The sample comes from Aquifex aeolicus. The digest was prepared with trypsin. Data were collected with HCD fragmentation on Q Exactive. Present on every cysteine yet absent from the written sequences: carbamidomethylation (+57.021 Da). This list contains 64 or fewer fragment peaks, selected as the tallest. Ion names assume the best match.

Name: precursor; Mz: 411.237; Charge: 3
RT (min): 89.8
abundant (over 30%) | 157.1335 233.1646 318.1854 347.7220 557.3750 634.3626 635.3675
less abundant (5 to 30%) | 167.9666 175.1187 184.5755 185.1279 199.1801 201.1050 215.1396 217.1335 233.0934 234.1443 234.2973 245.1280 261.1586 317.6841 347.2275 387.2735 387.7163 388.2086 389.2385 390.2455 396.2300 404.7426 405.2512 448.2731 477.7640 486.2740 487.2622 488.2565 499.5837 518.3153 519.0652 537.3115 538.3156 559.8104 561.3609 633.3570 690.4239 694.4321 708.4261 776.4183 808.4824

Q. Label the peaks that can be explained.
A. 175.1187 (y1), 387.2735 (y3), 557.3750 (y5), 694.4321 (y6), 347.7220 (y6 2+), 808.4824 (y7), 404.7426 (y7 2+), 486.2740 (y8 2+), 559.8104 (y9 2+), 261.1586 (b2), 477.7640 (y8-NH3 2+), 233.1646 (a2), 396.2300 (a3)

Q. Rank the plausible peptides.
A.
- LFYNHGLLVR | 0.99

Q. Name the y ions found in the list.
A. y1, y3, y5, y6, y7, y8 and y9.

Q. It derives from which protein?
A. Cyclic di-GMP-binding protein (aq_1400, O67400), residues 338 to 347.

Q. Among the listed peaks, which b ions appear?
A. b2.